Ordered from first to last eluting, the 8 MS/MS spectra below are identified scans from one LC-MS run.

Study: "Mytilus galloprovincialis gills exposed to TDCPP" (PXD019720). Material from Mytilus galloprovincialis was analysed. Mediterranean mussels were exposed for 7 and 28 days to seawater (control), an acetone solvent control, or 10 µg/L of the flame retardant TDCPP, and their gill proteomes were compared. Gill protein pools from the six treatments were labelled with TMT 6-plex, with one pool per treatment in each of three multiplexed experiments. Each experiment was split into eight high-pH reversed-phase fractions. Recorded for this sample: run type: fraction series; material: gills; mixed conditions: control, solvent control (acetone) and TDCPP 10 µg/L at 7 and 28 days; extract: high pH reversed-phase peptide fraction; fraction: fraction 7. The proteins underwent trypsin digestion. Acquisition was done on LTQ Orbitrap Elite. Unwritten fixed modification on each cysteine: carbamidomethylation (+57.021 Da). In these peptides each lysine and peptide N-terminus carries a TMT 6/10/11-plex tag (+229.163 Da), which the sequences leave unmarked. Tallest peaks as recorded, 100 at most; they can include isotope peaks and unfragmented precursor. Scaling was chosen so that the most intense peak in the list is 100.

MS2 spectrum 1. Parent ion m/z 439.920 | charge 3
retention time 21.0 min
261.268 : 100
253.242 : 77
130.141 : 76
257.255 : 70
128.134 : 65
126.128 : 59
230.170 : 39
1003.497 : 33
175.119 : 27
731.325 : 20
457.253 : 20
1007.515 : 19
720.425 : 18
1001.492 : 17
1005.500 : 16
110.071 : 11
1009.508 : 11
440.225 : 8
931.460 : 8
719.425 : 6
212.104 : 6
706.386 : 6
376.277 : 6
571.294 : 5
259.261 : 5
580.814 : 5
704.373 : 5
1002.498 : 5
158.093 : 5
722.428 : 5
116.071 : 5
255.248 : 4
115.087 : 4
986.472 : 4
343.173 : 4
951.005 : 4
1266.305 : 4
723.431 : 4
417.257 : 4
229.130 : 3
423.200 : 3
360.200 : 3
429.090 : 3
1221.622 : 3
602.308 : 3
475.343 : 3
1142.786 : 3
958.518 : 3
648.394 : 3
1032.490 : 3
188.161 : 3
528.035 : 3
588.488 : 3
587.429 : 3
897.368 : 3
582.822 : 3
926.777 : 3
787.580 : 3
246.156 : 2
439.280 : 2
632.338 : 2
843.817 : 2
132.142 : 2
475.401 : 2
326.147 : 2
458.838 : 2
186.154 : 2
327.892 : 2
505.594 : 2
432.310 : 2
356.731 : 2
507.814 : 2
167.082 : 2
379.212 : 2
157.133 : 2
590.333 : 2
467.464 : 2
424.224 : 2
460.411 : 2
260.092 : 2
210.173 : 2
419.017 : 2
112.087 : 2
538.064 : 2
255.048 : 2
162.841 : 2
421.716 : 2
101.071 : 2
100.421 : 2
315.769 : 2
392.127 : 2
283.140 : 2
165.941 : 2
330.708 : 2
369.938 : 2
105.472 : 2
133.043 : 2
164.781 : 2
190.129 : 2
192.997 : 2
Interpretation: KCNPNAR, good, 90%
PTMs: only the fixed ones
Protein match: Ankyrin (MGAL_10B052103, A0A8B6H9A3)
Species: Mytilus galloprovincialis
Order taken from the database: none
Labelled peaks:
112.087	immonium R-NH3
126.128	tag reporter
128.134	tag reporter
130.141	tag reporter
133.043	immonium C(cam)
158.093	y1-NH3
175.119	y1
229.130	y4++
230.170	cleaved tag
246.156	y2
343.173	y3-NH3
360.200	y3
457.253	y4
571.294	y5
587.429	b1
731.325	y6

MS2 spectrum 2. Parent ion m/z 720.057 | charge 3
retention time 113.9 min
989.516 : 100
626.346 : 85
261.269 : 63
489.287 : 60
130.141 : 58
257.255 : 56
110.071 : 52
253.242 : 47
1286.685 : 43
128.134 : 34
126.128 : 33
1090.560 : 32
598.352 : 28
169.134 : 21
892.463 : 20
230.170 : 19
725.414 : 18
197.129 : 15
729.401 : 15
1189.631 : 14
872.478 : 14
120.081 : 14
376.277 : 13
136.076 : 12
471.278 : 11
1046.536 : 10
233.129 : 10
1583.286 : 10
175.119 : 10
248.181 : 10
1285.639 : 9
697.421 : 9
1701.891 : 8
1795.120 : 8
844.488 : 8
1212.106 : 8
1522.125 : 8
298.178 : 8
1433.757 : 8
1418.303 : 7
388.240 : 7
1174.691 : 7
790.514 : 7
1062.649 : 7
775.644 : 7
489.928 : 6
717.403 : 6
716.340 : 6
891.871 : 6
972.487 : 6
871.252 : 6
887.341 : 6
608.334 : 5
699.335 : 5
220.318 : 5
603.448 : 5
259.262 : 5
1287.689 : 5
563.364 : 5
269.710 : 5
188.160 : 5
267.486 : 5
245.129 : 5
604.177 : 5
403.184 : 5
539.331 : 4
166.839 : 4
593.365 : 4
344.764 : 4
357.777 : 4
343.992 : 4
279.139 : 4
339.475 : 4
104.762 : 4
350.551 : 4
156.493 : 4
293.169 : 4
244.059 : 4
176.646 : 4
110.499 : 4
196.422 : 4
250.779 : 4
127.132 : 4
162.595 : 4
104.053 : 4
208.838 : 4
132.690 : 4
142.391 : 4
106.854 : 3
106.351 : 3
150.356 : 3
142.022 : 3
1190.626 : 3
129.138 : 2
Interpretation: GTTHVFPVTPYGGNINVR, firm, 99%
PTMs: only the fixed ones
Protein match: BCAS3 WD40 domain-containing protein (MGAL_10B035314, A0A8B6DNG8)
Species: Mytilus galloprovincialis
Order taken from the database: G1-T2, G12-V17
Labelled peaks:
110.071	immonium H
120.081	immonium F
126.128	tag reporter
127.132	tag reporter
128.134	tag reporter
129.138	tag reporter
130.141	tag reporter
136.076	immonium Y
169.134	int. PV-CO
175.119	y1
197.129	int. PV
230.170	cleaved tag
245.129	int. FP
298.178	int. PVT
388.240	b2
471.278	b3-H2O
489.287	b3
598.352	a4
608.334	b4-H2O
626.346	b4
697.421	a5
725.414	b5
729.401	y7
844.488	a6
872.478	b6
892.463	y8
972.487	y9-NH3
989.516	y9
1090.560	y10
1189.631	y11
1190.626	y11 13C
1286.685	y12
1287.689	y12 13C
1433.757	y13

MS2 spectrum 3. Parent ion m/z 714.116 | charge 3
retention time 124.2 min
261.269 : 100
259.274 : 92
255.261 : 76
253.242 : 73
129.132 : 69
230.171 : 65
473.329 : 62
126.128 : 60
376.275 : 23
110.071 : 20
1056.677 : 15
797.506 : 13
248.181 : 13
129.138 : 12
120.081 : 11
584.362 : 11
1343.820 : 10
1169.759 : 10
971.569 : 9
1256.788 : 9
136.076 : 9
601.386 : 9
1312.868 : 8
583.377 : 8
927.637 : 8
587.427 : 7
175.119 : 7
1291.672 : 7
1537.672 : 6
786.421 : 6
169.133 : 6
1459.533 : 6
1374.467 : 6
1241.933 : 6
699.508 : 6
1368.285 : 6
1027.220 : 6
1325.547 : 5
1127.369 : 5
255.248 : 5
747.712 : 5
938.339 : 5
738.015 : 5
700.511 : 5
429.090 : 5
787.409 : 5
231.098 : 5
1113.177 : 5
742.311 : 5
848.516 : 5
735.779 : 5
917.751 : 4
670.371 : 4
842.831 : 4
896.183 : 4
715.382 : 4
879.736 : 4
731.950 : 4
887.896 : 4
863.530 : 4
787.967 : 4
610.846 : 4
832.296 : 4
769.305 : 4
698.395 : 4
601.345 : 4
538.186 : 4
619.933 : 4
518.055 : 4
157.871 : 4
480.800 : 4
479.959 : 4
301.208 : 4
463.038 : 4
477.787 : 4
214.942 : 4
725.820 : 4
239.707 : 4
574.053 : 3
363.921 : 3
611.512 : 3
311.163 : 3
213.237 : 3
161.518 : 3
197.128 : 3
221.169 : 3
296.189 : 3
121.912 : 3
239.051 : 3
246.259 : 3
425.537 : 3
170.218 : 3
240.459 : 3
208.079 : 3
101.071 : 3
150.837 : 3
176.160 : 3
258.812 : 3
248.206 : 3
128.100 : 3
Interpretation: KILNELSSPVQPK, firm, 99%
PTMs: only the fixed ones
Protein match: Camp-responsive x3 element modulator isoform (AM593_10244, A0A3L5TSF6)
Species: Mytilus galloprovincialis
Order taken from the database: I2-N4, P9-V10
Labelled peaks:
101.071	immonium Q
126.128	tag reporter
129.132	tag reporter
129.138	tag reporter
230.171	cleaved tag
376.275	y1
473.329	y2
583.377	y3-H2O
584.362	y3-NH3
587.427	b1
601.386	y3
797.506	y5
927.637	b4
971.569	y7
1056.677	b5
1169.759	b6
1256.788	b7
1343.820	b8

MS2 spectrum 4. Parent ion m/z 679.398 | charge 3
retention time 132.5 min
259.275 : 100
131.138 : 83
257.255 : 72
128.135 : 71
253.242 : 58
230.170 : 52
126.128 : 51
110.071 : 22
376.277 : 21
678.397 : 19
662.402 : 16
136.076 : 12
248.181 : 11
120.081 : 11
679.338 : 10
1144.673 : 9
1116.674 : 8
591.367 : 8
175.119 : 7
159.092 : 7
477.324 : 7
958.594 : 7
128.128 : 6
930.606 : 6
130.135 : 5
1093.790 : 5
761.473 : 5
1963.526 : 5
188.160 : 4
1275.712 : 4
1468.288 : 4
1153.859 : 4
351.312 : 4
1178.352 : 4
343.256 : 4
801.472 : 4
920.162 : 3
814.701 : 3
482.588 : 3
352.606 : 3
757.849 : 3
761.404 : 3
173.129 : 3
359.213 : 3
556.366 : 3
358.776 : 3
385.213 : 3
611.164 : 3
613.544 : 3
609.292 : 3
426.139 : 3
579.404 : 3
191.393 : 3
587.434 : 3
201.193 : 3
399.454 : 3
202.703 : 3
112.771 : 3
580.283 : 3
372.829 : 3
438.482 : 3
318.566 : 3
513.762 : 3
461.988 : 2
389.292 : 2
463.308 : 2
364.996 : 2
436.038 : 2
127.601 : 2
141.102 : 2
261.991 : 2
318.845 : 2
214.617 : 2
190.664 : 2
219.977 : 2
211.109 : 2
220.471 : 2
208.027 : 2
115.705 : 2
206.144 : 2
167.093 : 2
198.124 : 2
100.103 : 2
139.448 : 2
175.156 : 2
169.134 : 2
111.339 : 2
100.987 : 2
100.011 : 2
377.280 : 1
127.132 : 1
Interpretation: KLEEWMVANTK, good, 90%
PTMs: only the fixed ones
Order taken from the database: L2-E4
Labelled peaks:
126.128	tag reporter
127.132	tag reporter
128.128	tag reporter
128.135	tag reporter
130.135	tag reporter
131.138	tag reporter
159.092	immonium W
230.170	cleaved tag
376.277	y1
377.280	y1 13C
477.324	y2
587.434	b1
591.367	y3
662.402	y4
761.473	y5
930.606	a4
958.594	b4
1144.673	b5
1275.712	b6

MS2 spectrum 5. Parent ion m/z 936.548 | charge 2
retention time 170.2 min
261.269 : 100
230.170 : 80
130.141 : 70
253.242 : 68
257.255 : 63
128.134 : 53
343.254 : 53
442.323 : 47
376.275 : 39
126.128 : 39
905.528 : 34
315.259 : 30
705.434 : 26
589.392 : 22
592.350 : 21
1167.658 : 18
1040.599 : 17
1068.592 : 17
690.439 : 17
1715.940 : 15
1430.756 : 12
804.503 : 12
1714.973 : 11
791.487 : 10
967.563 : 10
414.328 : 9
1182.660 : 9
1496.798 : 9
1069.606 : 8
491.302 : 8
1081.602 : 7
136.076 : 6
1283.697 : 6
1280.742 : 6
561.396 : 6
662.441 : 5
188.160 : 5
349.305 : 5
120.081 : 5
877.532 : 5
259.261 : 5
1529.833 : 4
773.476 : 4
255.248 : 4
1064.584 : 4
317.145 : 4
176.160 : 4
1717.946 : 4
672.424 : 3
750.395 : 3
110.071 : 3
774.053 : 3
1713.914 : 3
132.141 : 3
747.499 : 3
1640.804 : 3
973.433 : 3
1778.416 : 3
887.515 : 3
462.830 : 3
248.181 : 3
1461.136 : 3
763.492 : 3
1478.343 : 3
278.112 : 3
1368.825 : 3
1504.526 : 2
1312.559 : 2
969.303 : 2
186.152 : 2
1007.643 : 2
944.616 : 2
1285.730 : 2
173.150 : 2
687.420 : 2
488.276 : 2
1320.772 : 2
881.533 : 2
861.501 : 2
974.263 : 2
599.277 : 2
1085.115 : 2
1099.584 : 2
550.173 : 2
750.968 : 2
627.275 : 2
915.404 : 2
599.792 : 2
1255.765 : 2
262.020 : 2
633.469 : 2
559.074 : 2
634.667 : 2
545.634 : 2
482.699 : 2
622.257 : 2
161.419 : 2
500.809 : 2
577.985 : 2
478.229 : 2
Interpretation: LVFTTNYVLTDK, firm, 99%
PTMs: only the fixed ones
Order taken from the database: none
Labelled peaks:
120.081	immonium F
126.128	tag reporter
128.134	tag reporter
130.141	tag reporter
136.076	immonium Y
230.170	cleaved tag
278.112	int. NY
315.259	a1
317.145	int. TTN
343.254	b1
376.275	y1
414.328	a2
442.323	b2
478.229	int. TNYV
491.302	y2
561.396	a3
589.392	b3
592.350	y3
662.441	a4
672.424	b4-H2O
687.420	y4-H2O
690.439	b4
705.434	y4
763.492	a5
773.476	b5-H2O
791.487	b5
804.503	y5
877.532	a6
887.515	b6-H2O
905.528	b6
967.563	y6
1040.599	a7
1064.584	y7-NH3
1068.592	b7
1081.602	y7
1167.658	b8
1182.660	y8
1280.742	b9
1283.697	y9
1430.756	y10
1529.833	y11

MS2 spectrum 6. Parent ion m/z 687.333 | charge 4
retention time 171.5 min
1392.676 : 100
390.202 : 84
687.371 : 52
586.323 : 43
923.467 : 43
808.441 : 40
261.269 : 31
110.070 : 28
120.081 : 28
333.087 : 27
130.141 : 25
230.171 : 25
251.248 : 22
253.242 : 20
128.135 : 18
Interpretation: CPVTVCGDVHGQFHDLMELFR, good, 90%
PTMs: only the fixed ones
Protein match: Serine/threonine-protein phosphatase (MGAL_10B063881, A0A8B6HGT0)
Species: Mytilus galloprovincialis
Order taken from the database: P2-V3, T4-H10, G11-H14, L16-R21
Labelled peaks:
110.070	immonium H
120.081	immonium F
128.135	tag reporter
130.141	tag reporter
230.171	cleaved tag
333.087	int. CGD
390.202	b1
586.323	b3
808.441	y6
923.467	y7
1392.676	y11

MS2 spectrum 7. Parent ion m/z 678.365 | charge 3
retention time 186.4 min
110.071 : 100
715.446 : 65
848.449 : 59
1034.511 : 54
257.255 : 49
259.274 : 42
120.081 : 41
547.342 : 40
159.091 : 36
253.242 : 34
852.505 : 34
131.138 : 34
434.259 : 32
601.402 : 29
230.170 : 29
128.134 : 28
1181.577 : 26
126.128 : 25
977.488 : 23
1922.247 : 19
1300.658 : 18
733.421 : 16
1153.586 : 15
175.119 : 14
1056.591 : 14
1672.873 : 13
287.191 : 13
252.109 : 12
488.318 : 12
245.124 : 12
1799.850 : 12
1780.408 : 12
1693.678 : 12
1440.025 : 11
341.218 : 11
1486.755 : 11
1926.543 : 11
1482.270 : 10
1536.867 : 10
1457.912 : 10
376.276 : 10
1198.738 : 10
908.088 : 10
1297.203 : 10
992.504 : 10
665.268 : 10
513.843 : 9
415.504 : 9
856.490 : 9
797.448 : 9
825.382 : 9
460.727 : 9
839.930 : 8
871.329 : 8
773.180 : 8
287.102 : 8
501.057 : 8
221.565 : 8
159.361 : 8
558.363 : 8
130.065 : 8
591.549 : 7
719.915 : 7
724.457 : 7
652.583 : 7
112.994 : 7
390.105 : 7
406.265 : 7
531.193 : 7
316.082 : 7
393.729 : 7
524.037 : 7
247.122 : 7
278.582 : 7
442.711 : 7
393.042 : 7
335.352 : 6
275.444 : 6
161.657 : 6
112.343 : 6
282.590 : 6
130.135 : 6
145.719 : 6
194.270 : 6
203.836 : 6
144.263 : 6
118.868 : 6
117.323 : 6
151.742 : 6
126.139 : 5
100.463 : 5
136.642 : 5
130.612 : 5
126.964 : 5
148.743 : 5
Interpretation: GFLWDEGFHNLLISR, firm, 99%
PTMs: only the fixed ones
Protein match: Mannosyl-oligosaccharide glucosidase (MGAL_10B082027, A0A8B6FVC7)
Species: Mytilus galloprovincialis
Order taken from the database: L12-S14
Labelled peaks:
110.071	immonium H
120.081	immonium F
126.128	tag reporter
128.134	tag reporter
130.135	tag reporter
131.138	tag reporter
159.091	immonium W
175.119	y1
230.170	cleaved tag
245.124	y2-NH3
252.109	int. HN
287.191	b1
341.218	int. NLL
406.265	a2
434.259	b2
488.318	y4
547.342	b3
601.402	y5
715.446	y6
733.421	b4
848.449	b5
852.505	y7
977.488	b6
1034.511	b7
1056.591	y9
1153.586	a8
1181.577	b8
1300.658	y11

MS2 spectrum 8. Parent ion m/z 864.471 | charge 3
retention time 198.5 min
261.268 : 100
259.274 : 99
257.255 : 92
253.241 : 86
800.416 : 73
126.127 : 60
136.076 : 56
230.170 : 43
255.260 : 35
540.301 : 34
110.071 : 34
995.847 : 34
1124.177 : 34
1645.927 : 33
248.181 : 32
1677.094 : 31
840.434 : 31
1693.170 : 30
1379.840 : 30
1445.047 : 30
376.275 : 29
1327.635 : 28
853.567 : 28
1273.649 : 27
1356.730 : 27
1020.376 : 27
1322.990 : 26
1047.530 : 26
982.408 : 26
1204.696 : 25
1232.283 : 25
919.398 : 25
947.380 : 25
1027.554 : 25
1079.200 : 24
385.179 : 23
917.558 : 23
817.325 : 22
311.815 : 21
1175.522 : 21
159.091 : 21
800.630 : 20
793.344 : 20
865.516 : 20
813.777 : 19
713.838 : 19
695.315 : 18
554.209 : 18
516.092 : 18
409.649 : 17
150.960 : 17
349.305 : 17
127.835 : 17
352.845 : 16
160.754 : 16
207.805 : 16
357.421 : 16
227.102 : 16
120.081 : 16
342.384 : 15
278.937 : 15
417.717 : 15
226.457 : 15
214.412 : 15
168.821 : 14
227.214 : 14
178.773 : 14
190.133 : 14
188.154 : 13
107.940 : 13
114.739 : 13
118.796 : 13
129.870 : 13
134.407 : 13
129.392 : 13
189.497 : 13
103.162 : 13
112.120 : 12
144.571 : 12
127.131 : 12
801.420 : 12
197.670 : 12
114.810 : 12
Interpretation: YFPYLNQDGYLAPVVM(+15.99)VK, good, 90%
PTMs: oxidation on M16
Protein match: Sodium/potassium-transporting ATPase subunit beta (MGAL_10B069418, A0A8B6G2E0)
Species: Mytilus galloprovincialis
Order taken from the database: Y1-F2, P3-Y4, L5-N6, Q7-G9, Y10-A12, P13-V17
Labelled peaks:
120.081	immonium F
126.127	tag reporter
127.131	tag reporter
136.076	immonium Y
230.170	cleaved tag
376.275	y1
540.301	b2
800.416	b4
801.420	b4 13C
853.567	y6-CH4SO
917.558	y6
1027.554	b6
1327.635	b9